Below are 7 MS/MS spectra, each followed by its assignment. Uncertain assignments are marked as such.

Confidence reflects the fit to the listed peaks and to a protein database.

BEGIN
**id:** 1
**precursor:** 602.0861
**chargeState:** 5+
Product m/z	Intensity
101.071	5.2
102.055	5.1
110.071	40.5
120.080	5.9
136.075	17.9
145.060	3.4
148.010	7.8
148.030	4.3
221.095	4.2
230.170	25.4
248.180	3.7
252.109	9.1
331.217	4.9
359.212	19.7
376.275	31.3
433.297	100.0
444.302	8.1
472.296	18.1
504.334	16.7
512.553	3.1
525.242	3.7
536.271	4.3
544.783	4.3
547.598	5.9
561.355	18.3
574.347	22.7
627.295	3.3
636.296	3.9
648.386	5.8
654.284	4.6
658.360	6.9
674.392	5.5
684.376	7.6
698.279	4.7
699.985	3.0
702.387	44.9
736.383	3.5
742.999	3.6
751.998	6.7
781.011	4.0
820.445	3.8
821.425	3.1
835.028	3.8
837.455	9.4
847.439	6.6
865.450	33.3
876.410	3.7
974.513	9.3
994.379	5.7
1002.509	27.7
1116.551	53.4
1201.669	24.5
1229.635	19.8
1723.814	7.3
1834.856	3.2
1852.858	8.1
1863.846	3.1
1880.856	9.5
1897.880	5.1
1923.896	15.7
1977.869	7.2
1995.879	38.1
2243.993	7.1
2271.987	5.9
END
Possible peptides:
1) (+229.16)-EIETYHNLLEGGQEDFESSGAGK(+229.16) with a calcium ion in place of two protons (+37.947 Da); the site is not settled - 0.90
Source protein: Keratin, type I cytoskeletal 9 (KRT9, P35527) | Protein's organism: Homo sapiens
What each peak is:
  101.071 immonium Q
  102.055 immonium E
  110.071 immonium H
  120.080 immonium F
  136.075 immonium Y
  145.060 int SG
  230.170 whole tag
  252.109 int HN
  331.217 a(1)
  359.212 b(1)
  376.275 y(1)
  433.297 y(2)
  444.302 a(2)
  472.296 b(2)
  504.334 y(3)
  561.355 y(4)
  648.386 y(5)
  674.392 a(4)
  684.376 b(4)-H2O
  702.387 b(4)
  837.455 a(5)
  847.439 b(5)-H2O
  865.450 b(5)
  876.410 b(13)^2
  974.513 a(6)
  1002.509 b(6)
  1116.551 b(7)
  1229.635 b(8)
  1852.858 a(14)
  1880.856 b(14)
  1977.869 b(15)-H2O
  1995.879 b(15)
  2243.993 a(17)
  2271.987 b(17)

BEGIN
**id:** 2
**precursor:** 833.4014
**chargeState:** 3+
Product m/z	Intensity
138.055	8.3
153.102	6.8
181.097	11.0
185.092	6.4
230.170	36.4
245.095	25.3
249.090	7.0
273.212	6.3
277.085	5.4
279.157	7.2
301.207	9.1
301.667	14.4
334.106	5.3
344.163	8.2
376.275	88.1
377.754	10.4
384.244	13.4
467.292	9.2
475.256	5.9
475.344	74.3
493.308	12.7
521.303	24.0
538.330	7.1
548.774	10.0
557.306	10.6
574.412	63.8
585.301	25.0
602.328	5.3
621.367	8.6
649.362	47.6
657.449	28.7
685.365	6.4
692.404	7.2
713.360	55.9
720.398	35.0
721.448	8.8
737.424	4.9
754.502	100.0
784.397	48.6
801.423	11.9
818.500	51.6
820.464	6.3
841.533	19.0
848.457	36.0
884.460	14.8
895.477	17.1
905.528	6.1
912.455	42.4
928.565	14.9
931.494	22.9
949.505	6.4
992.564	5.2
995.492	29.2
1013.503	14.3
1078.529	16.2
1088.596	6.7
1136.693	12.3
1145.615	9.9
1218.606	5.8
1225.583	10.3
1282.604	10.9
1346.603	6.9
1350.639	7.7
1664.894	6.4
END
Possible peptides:
1) (+229.16)-AMHQAQTM(+31.99)EGC(+57.02)SSPM(+15.99)VVK(+229.16) - 0.40
2) (+229.16)-AM(+31.99)HQAQTMEGC(+57.02)SSPM(+15.99)VVK(+229.16) - 0.40
Source protein: CUGBP Elav-like family member 1 (Celf1, P28659) | Protein's organism: Mus musculus
What each peak is (best match):
  230.170 whole tag
  273.212 a(1)
  301.207 b(1)
  344.163 int PM(+15.99)V
  376.275 y(1)
  475.344 y(2)
  574.412 y(3)
  657.449 y(4)-CH4SO
  721.448 y(4)
  754.502 y(5)-CH4SO
  818.500 y(5)
  841.533 y(6)-CH4SO
  905.528 y(6)
  928.565 y(7)-CH4SO
  992.564 y(7)
  1088.596 y(8)-CH4SO
  1145.615 y(9)-CH4SO
  1346.603 b(10)

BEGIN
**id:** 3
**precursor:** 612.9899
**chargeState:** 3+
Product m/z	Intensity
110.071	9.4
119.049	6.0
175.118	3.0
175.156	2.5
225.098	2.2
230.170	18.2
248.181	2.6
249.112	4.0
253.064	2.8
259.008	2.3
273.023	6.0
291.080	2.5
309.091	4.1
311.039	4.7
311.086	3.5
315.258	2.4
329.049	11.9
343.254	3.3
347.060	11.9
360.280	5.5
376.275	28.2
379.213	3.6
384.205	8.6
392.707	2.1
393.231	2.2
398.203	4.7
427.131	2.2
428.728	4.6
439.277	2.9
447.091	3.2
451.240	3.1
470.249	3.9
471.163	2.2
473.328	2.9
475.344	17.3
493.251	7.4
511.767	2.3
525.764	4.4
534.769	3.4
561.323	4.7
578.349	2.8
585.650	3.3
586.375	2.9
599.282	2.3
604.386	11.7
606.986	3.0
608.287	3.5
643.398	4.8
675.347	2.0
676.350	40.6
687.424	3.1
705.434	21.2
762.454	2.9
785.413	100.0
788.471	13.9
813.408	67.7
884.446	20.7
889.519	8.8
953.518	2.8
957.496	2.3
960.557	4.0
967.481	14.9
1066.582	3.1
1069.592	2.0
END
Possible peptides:
1) (+229.16)-LW(+31.99)DHATM(+15.99)TEVK(+229.16) - 0.90
Mods: a TMT 6/10/11-plex tag on the N-terminus, dioxidation on W2, oxidation on M7 and a TMT 6/10/11-plex tag on K11 | Formula: C75[13C]8H131N17[15N]2O25S | Precursor mass error: -0.8 ppm | Share of listed intensity explained: 73% | Source protein: Serine-threonine kinase receptor-associated protein (Strap, Q9Z1Z2) | Protein's organism: Mus musculus
What each peak is:
  110.071 immonium H
  230.170 whole tag
  315.258 a(1)
  343.254 b(1)
  376.275 y(1)
  398.203 b(4)-H2O^2
  471.163 int W(+31.99)DH
  475.344 y(2)
  493.251 b(6)^2
  561.323 b(2)
  586.375 y(3)-H2O
  604.386 y(3)
  606.986 p-H2O^3
  608.287 b(8)-H2O^2
  676.350 b(3)
  687.424 y(4)-H2O
  705.434 y(4)
  785.413 a(4)
  788.471 y(5)-CH4SO
  813.408 b(4)
  884.446 b(5)
  889.519 y(6)-CH4SO
  953.518 y(6)
  960.557 y(7)-CH4SO
  967.481 b(6)-H2O

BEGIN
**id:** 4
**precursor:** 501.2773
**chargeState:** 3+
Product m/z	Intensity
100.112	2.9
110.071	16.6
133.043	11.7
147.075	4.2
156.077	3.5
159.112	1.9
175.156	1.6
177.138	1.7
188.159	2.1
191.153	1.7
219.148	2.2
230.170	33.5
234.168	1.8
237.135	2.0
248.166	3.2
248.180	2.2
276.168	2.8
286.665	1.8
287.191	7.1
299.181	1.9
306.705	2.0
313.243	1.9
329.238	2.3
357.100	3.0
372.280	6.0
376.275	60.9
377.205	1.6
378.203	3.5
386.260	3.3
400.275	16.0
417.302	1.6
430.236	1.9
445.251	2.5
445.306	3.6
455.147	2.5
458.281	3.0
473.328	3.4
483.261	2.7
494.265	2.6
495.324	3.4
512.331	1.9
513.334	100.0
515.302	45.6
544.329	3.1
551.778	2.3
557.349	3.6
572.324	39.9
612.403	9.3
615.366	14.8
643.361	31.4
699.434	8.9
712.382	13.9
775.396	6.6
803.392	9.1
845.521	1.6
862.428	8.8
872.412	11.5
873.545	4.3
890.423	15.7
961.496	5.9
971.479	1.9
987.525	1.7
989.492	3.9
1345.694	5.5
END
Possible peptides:
1) (+229.16)-GLN(+0.98)GAC(+57.02)SVHK(+229.16) - 0.99
Mods: a TMT 6/10/11-plex tag on the N-terminus, deamidation on N3, carbamidomethylation on C6 and a TMT 6/10/11-plex tag on K10 | Formula: C58[13C]8H110N16[15N]2O19S | Precursor mass error: -1.6 ppm | Share of listed intensity explained: 83% | Source protein: DNA topoisomerase 3-beta-1 (Top3b, Q9Z321) | Protein's organism: Mus musculus
What each peak is:
  110.071 immonium H
  133.043 immonium C(cam)
  230.170 whole tag
  237.135 int VH
  287.191 b(1)
  306.705 y(3)^2
  372.280 a(2)
  376.275 y(1)
  400.275 b(2)
  430.236 y(5)^2
  494.265 y(7)^2
  495.324 y(2)-H2O
  513.334 y(2)
  515.302 b(3)
  544.329 a(4)
  551.778 y(8)^2
  572.324 b(4)
  612.403 y(3)
  615.366 a(5)
  643.361 b(5)
  699.434 y(4)
  775.396 a(6)
  803.392 b(6)
  862.428 a(7)
  872.412 b(7)-H2O
  890.423 b(7)
  961.496 a(8)
  971.479 b(8)-H2O
  987.525 y(7)
  989.492 b(8)

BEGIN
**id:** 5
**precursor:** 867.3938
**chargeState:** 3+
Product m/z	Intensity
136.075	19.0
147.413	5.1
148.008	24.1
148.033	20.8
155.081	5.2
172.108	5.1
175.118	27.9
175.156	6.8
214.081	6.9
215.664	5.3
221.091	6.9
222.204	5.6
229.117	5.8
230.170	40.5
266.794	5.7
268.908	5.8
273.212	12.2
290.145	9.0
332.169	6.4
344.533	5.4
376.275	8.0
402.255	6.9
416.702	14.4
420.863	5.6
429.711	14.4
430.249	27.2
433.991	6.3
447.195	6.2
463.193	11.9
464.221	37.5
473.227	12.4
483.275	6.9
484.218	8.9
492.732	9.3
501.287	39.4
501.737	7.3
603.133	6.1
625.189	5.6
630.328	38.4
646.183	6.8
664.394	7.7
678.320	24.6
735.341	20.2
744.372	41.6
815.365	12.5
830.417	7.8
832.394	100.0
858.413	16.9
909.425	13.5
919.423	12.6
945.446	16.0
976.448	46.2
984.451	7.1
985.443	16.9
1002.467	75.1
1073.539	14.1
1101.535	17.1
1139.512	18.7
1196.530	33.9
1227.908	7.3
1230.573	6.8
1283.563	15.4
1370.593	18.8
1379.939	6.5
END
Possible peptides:
1) (+229.16)-AEAENNSGVESSGYGSPGPTW(+3.99)DR - 0.90
Mods: a TMT 6/10/11-plex tag on the N-terminus and oxidation to kynurenine on W21 | Formula: C105[13C]4H163N30[15N]O43 | Precursor mass error: -1.1 ppm | Share of listed intensity explained: 74%
What each peak is:
  136.075 immonium Y
  155.081 int PG
  175.118 y(1)
  221.091 int GY
  229.117 int VE
  230.170 whole tag
  273.212 a(1)
  290.145 y(2)
  402.255 a(2)
  416.702 y(7)^2
  430.249 b(2)
  463.193 y(3)-NH3
  483.275 b(3)-H2O
  501.287 b(3)
  630.328 b(4)
  678.320 y(5)
  735.341 y(6)
  744.372 b(5)
  815.365 y(7)-NH3
  830.417 a(6)
  832.394 y(7)
  858.413 b(6)
  919.423 y(8)
  945.446 b(7)
  976.448 y(9)
  984.451 b(8)-H2O
  985.443 b(8)-NH3
  1002.467 b(8)
  1073.539 a(9)
  1101.535 b(9)
  1139.512 y(10)
  1196.530 y(11)
  1230.573 b(10)
  1283.563 y(12)
  1370.593 y(13)

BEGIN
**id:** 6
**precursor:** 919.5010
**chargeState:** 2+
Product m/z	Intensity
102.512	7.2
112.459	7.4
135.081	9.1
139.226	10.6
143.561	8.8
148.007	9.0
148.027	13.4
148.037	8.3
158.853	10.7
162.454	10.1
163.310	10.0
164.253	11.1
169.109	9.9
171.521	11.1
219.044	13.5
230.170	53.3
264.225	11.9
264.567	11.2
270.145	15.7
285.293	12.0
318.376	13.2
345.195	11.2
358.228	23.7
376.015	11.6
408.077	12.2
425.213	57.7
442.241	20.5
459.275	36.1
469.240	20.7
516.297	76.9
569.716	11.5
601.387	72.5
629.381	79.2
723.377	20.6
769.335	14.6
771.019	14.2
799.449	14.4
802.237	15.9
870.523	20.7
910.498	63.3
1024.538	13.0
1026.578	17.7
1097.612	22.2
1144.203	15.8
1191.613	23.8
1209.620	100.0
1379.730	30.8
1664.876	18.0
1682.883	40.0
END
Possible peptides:
1) (+229.16)-GATGLP(+15.99)GVAGAP(+15.99)GLP(+15.99)GP(+15.99)R - 0.40
What each peak is:
  230.170 whole tag
  270.145 int P(+15.99)GV
  358.228 b(2)
  459.275 b(3)
  469.240 int P(+15.99)GVAGA
  516.297 b(4)
  601.387 a(5)
  629.381 b(5)
  799.449 b(7)
  910.498 p-H2O^2
  1026.578 b(10)
  1097.612 b(11)
  1209.620 y(13)
  1379.730 y(15)

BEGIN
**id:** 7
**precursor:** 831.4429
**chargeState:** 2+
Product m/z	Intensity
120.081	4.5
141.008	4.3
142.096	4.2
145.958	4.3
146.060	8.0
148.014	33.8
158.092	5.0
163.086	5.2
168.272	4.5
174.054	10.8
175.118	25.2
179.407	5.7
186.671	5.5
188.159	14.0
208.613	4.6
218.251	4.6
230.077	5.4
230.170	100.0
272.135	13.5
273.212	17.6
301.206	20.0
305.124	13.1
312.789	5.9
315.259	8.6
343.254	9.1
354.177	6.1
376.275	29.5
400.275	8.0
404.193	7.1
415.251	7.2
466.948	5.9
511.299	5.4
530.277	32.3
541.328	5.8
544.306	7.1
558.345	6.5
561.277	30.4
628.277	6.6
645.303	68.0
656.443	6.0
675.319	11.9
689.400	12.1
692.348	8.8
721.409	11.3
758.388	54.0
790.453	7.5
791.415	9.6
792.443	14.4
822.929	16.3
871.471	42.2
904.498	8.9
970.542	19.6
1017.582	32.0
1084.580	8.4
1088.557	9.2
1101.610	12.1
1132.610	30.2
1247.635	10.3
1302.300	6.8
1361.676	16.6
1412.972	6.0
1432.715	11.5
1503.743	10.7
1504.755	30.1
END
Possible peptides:
1) (+229.16)-ANDDIIVNW(+3.99)VNR - 0.90
Mods: a TMT 6/10/11-plex tag on the N-terminus and oxidation to kynurenine on W9 | Formula: C69[13C]4H117N20[15N]O23 | Precursor mass error: -1.4 ppm | Share of listed intensity explained: 64% | Source protein: Plastin-3 (Pls3, Q99K51) | Protein's organism: Mus musculus
What each peak is:
  158.092 y(1)-NH3
  175.118 y(1)
  230.077 int ND
  230.170 whole tag
  272.135 y(2)-NH3
  273.212 a(1)
  301.206 b(1)
  305.124 int NW(+3.99)
  404.193 int VNW(+3.99)
  415.251 b(2)
  530.277 b(3)
  561.277 y(4)-NH3
  628.277 b(4)-NH3
  645.303 b(4)
  675.319 y(5)-NH3
  692.348 y(5)
  758.388 b(5)
  791.415 y(6)
  822.929 p-NH3^2
  871.471 b(6)
  904.498 y(7)
  970.542 b(7)
  1017.582 y(8)
  1084.580 b(8)
  1132.610 y(9)
  1247.635 y(10)
  1361.676 y(11)

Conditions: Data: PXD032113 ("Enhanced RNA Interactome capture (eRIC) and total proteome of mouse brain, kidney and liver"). The specimen is from Mus musculus. Cleavage enzyme: trypsin. Data acquired on Orbitrap Fusion Lumos.